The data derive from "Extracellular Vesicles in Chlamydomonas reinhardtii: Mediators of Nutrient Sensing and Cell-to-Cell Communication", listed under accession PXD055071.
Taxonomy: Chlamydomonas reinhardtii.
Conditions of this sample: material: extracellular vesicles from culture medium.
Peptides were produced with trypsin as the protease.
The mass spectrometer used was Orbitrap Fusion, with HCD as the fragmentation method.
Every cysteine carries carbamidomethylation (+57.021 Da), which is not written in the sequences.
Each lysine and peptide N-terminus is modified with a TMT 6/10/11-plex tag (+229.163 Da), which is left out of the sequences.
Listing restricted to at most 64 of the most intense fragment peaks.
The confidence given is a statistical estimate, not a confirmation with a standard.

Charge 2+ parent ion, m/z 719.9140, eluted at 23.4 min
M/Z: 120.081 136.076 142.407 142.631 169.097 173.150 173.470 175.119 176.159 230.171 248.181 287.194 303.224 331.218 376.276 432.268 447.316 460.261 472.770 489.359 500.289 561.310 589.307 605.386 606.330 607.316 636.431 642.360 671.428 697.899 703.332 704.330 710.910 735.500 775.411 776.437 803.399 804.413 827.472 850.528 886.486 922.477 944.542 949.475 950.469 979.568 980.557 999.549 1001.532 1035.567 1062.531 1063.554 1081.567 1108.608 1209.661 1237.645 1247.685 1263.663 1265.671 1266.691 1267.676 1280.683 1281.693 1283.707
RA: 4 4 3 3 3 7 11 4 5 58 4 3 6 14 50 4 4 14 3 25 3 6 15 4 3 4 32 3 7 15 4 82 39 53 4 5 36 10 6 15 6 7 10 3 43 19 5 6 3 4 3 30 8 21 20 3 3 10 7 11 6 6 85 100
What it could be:
1. TEEDVFLK [very high]
Molecular formula: C60[13C]8H109N11[15N]2O20
Theoretical neutral mass: 1437.8121 Da
Matched intensity: 57%
Bond coverage: 7 of 7
Termini: one end was not made by the enzyme
Order not shown by the fragments: none
Marked peaks: 704.330 is b4+, 230.171 is tag ion, 735.500 is y4+, 376.276 is y1+, 950.469 is b6+, 710.910 is parent-H2O++, 803.399 is b5+, 636.431 is y3+, 1063.554 is b7+, 489.359 is y2+, 1108.608 is y7+, 979.568 is y6+, 589.307 is b3+, 850.528 is y5+, 460.261 is b2+, 331.218 is b1+, 922.477 is a6+, 561.310 is a3+, 303.224 is a1+, 432.268 is a2+, 120.081 is imm(F)